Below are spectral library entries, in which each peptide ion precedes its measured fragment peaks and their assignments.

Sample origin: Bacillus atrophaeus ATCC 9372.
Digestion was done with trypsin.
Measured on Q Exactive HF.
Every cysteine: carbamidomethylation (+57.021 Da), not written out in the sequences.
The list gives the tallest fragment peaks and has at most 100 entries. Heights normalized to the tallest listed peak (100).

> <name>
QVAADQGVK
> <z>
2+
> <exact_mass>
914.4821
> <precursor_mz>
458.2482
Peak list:
72.0814: 37 [V immonium]
73.7367: 4
77.7982: 3
83.0612: 6
84.0449: 16 [Q-NH3 immonium]
84.0809: 18 [K-NH3 immonium]
86.0969: 4
101.0715: 12 [a1]
102.0556: 9
114.6118: 3
115.0867: 18 [int AA-CO]
129.0658: 4
129.1021: 26 [y1-H2O]
130.0862: 20 [y1-NH3]
138.0909: 3
143.0815: 17 [int AA]
147.1125: 42 [y1]
155.1180: 7
159.0778: 4 [int AD-CO]
175.1188: 4
182.1286: 61
183.1128: 94
187.0712: 4 [int AD]
200.1391: 74 [a2]
210.1237: 29 [b2-H2O]
211.1074: 14 [b2-NH3]
228.1339: 16 [b2]
241.2372: 3
244.0919: 4 [int DQ]
246.1816: 9 [y2]
254.1496: 5
258.1092: 5 [int AAD]
281.1614: 7 [b3-H2O]
282.1439: 30 [b3-NH3]
295.5304: 3
298.1458: 6
301.1148: 6 [int DQG]
303.2021: 22 [y3]
326.6549: 5
344.6827: 6 [y7²⁺]
345.9401: 9
346.9336: 5
352.2108: 5
363.9507: 6
364.9403: 8
386.1652: 4 [int AADQ]
386.2147: 16
413.2507: 11 [y4-H2O]
414.2372: 18 [y4-NH3]
431.2604: 40 [y4]
439.9277: 11
440.2286: 3
440.9206: 10
441.2831: 6
443.1848: 7
449.2424: 100 [parent-H2O²⁺]
467.2242: 23 [b5-H2O]
529.2633: 5 [y5-NH3]
542.2592: 5
546.2869: 47 [y5]
572.2755: 4
610.6208: 3
617.3262: 50 [y6]
619.3223: 4
652.3025: 20 [b7-H2O]
671.3328: 5 [y7-NH3]
688.3630: 91 [y7]
787.4189: 4
Confidence in the match: very strong, 99%

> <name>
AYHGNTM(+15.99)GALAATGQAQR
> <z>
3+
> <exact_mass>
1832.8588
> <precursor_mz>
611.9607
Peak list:
129.1022: 42
136.0757: 6 [Y immonium]
157.1321: 7
175.1187: 15 [y1]
195.1453: 5
221.0843: 8
239.0943: 23
241.0914: 11
285.0071: 7
299.0629: 13
301.0568: 13
355.0689: 55
357.0672: 100
357.1837: 9 [y3-NH3]
374.2115: 7 [y3]
414.1903: 7
416.1592: 12 [b8-NH3²⁺]
417.0343: 13
424.6693: 13 [b8²⁺]
428.1897: 10
438.1824: 6
450.2410: 6
451.6796: 8 [b9-NH3²⁺]
463.2277: 10
502.2731: 7 [y4]
546.2774: 6
546.7847: 10
559.2922: 54 [y5]
594.2899: 6
602.7953: 8
660.3436: 50 [y6]
676.3420: 13
713.3721: 10 [y7-H2O]
731.3778: 63 [y7]
763.3665: 12
784.3954: 11 [y8-H2O]
788.3886: 9
802.4153: 52 [y8]
834.4073: 18
848.3335: 16 [b8]
849.3171: 6
915.4947: 27 [y9]
919.3752: 46 [b9]
946.4438: 6
963.4521: 41
968.4510: 7 [b10-CH4SO]
1032.4681: 10 [b10]
1033.4586: 7
1230.7775: 6
Confidence in the match: very strong, 99%

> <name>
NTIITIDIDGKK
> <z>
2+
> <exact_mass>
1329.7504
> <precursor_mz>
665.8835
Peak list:
101.0711: 7
110.0713: 5
120.0804: 4
129.0655: 5
129.1020: 16 [y1-H2O]
130.0861: 4 [y1-NH3]
136.0756: 8
143.0811: 9
143.1166: 2
147.1126: 9 [y1]
170.0918: 2
171.0760: 12
172.0706: 2
177.1022: 2
186.1231: 7 [int GK]
187.1435: 22 [int TI-CO]
188.1025: 31 [a2]
198.0874: 31 [b2-H2O]
199.0701: 2 [b2-NH3]
199.1799: 10 [int II-CO]
201.1235: 2 [int ID-CO]
215.1388: 13 [int TI]
216.0975: 72 [b2]
223.1541: 5
226.1180: 2
226.1540: 5
227.1744: 5 [int II]
229.1174: 4 [int ID]
251.1487: 7
252.1324: 2
267.1420: 2
275.2079: 3 [y2]
283.1421: 2
283.1751: 13
284.1597: 4
285.1556: 4
293.1594: 2
301.1502: 3 [int DGK]
301.1861: 10 [a3]
310.2123: 2 [int TII-H2O]
311.1707: 43 [b3-H2O]
328.2206: 4 [int TII]
329.1385: 3
329.1811: 42 [b3]
330.1684: 6
332.2281: 19 [y3]
372.2587: 3
412.2235: 2
415.2547: 2
415.6967: 4
424.2565: 2 [b4-H2O]
425.2358: 3 [b4-NH3]
431.1889: 3
441.4615: 2
442.2628: 5 [b4]
443.2475: 9 [int ITID]
445.2531: 3 [y8²⁺]
447.2539: 11 [y4]
471.2178: 2
471.2867: 3
479.7285: 4
500.3529: 2
501.7914: 2 [y9²⁺]
502.2970: 3 [y9²⁺ isotope]
507.2891: 2
525.3010: 4 [b5-H2O]
529.2579: 2
533.3124: 3
540.2686: 2
543.3189: 2 [b5]
547.2676: 2
556.3319: 4
558.2635: 2
560.3385: 16 [y5]
594.2531: 2
597.8551: 2
606.3668: 12
615.2916: 3
656.8748: 4 [parent-H2O²⁺]
671.3550: 4
675.3638: 22 [y6]
712.3726: 5
743.3896: 3
761.3969: 3
788.4514: 22 [y7]
840.4612: 5
841.4521: 2
856.4742: 4
871.4778: 5 [y8-H2O]
874.4833: 2
889.4971: 93 [y8]
958.4424: 2
968.4872: 2
984.5638: 7 [y9-H2O]
1002.5806: 100 [y9]
1080.5698: 7
1097.6376: 2
1115.6663: 30 [y10]
1193.6412: 2
1211.7275: 2
Confidence in the match: very strong, 99%

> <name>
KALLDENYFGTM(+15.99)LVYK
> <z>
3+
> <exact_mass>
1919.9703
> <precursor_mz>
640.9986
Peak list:
136.0754: 100 [Y immonium]
141.0659: 10
143.1173: 9
147.1123: 28 [y1]
159.0773: 7
159.0912: 12
169.0604: 15
173.1276: 8
175.1187: 15
185.1638: 26
186.0872: 42
191.1171: 7
197.1263: 6
201.1232: 11
212.0997: 6
213.1593: 15
226.1539: 6
229.1178: 18
233.1645: 9
244.1652: 27
254.1492: 9
261.1592: 7
270.1783: 7
292.1619: 5 [y2-H2O]
306.1130: 7 [int GTM(+15.99)]
310.1748: 25 [y2]
328.1866: 13
342.2028: 10 [int LLD]
409.2420: 9 [y3]
419.1956: 8 [int GTM(+15.99)L]
439.2282: 6
441.2734: 11
487.7463: 7 [y8²⁺]
496.2319: 7
499.2943: 6
509.7173: 9
518.2596: 8
531.2649: 10
531.7237: 22
540.7308: 13
542.2855: 11
552.2753: 8
554.2379: 8
567.2462: 15
576.2431: 30
586.3309: 12
591.8206: 16
594.3174: 9
609.2746: 17
609.7719: 17
614.3682: 7
616.3199: 11
618.2799: 19
618.7850: 19
622.3019: 20
626.3123: 11 [y10²⁺]
628.3220: 61
631.2960: 42
635.2731: 7
636.2957: 9
637.3189: 7
643.8445: 17
648.3638: 20
657.3612: 18
670.3784: 11 [b6]
671.3451: 7
697.8986: 10
700.3843: 12
707.3567: 7
724.3234: 16
745.8815: 7
754.4306: 9
756.4155: 16
762.3582: 8
763.4423: 30
764.4255: 12
767.3918: 17 [b7-NH3]
770.4029: 10 [y6]
783.3967: 19
784.4156: 50 [b7]
811.9520: 16
827.4366: 63 [y7]
830.9351: 7
831.4265: 8
875.4881: 7
882.4260: 10
910.4952: 17 [y8-CH4SO]
911.4850: 7
917.4904: 14
930.4509: 7 [b8-NH3]
941.4857: 13
947.4896: 38 [b8]
948.4778: 12
956.4769: 7 [y8-H2O]
974.4891: 19 [y8]
995.5054: 11
1012.5240: 16
1083.5677: 15
1182.6301: 10
Confidence in the match: very strong, 99%